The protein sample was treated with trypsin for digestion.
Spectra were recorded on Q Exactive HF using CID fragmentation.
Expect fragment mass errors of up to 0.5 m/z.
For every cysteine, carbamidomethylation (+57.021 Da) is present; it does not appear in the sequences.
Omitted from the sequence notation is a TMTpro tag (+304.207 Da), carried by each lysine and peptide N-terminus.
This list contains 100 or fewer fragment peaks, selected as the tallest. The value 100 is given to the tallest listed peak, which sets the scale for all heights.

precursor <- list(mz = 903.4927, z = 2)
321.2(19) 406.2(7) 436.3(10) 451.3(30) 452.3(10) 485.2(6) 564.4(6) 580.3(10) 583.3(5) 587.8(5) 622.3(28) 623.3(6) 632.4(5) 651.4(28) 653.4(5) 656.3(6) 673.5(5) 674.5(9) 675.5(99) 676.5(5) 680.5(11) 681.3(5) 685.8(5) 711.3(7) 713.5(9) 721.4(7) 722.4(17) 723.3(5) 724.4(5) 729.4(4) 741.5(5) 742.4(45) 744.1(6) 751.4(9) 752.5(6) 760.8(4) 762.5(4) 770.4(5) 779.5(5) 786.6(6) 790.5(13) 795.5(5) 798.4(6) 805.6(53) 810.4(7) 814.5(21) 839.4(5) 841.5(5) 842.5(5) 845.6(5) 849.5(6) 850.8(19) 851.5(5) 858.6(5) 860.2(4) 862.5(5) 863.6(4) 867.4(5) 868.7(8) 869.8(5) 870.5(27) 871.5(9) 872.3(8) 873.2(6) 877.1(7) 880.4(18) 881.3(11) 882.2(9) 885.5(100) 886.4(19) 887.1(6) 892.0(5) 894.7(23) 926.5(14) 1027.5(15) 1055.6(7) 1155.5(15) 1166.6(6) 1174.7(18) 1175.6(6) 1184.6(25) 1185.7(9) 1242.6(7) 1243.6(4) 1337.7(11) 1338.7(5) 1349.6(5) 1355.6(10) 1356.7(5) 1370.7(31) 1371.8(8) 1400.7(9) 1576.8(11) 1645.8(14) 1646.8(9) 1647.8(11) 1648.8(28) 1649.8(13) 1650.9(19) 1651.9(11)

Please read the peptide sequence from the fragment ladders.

The precursor ion at m/z 903.4927 carries charge 2+, so its neutral mass is 1804.971 Da.

y series, read from the C-terminus, starting from water plus a proton (19.018):
y1 451.3: +432.3 = K(+304.21)
y2 564.4: +113.1 = L/I
y3 651.4: +87.0 = S
y4 779.5: +128.1 = Q
y5 926.5: +147.0 = F
y6 1055.6: +129.1 = E
y7 1184.6: +129.0 = E
y9 1400.7: +216.1 = a gap that fits D + T, or E + S (order open)
From the end of the y ladder to the whole peptide (MH+): 405.3 = T with the terminal +304.21

The b series goes from the N-terminus, and its starting value is a proton (1.007):
b1 406.2: +405.2 = T with the terminal +304.21
b3 622.3: +216.1 = a gap that fits D + T, or E + S (order open)
b4 751.4: +129.1 = E
b5 880.4: +129.0 = E
b6 1027.5: +147.1 = F
b7 1155.5: +128.0 = Q
b8 1242.6: +87.1 = S
b9 1355.6: +113.0 = L/I
From the last b ion up to MH+ less water: 432.4 = K(+304.21)

That gives T<gap 216.1>EEFQSLK; these steps do not settle the rest. L = Leu or Ile.

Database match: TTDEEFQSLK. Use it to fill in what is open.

Gap 216.1 -> TD (216.075)
Total: 1804.970 Da calculated, 1804.971 Da from the precursor.

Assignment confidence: 99%
Interpreted peaks:
b1: 406.2
y1: 451.3
y1 isotope: 452.3
y2: 564.4
b3: 622.3
b3 isotope: 623.3
y3: 651.4
b4: 751.4
y4-NH3: 762.5
y4: 779.5
b5-H2O: 862.5
b5: 880.4
b5 isotope: 881.3
prec-H2O(2+): 894.7
y5: 926.5
b6: 1027.5
y6: 1055.6
b7: 1155.5
y7-H2O: 1166.6
y7: 1184.6
y7 isotope: 1185.7
b8: 1242.6
b8 isotope: 1243.6
b9-H2O: 1337.7
b9: 1355.6
b9 isotope: 1356.7
y9: 1400.7